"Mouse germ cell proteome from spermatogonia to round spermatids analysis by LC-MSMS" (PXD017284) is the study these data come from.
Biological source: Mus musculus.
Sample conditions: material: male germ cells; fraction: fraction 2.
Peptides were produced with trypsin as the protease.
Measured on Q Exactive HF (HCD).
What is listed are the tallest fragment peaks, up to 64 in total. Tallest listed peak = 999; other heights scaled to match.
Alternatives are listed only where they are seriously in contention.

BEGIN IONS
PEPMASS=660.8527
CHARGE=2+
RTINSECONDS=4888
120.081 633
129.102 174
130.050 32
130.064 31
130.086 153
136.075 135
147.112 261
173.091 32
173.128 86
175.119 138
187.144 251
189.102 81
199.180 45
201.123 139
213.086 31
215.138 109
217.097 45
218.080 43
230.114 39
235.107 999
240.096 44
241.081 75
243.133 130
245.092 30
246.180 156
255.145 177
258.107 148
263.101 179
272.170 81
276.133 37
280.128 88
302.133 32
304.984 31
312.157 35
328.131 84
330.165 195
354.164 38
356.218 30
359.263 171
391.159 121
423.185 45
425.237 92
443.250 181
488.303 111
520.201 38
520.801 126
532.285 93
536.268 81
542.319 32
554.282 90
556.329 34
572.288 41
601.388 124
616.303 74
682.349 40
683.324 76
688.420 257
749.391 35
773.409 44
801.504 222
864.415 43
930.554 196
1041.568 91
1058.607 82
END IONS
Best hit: QDFELDITVLK
Chance of being right: 0.95
Not ruled out: nothing close
Mods: none
Chemical formula: C60H97N13O20
Explained intensity: 35%
Backbone bonds with an ion: 5 of 10
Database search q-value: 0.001
Protein: Radial spoke head 10 homolog B (Rsph10b, E9PYQ0)
Protein's organism: Mus musculus
Precursor neutral mass: 1319.691 Da
Peak annotations: y1 +K 147.11, y3 +VL 359.26, y6 +DIT 688.42, y7 +L 801.50, y8 +E 930.55, b3 +QDF 391.16, b4 +E 520.20, y1-H2O 129.10, y1-NH3 130.09, internal-DIT-H2O 312.16, internal-DIT 330.17, internal-LDIT 443.25, Imm-F 120.08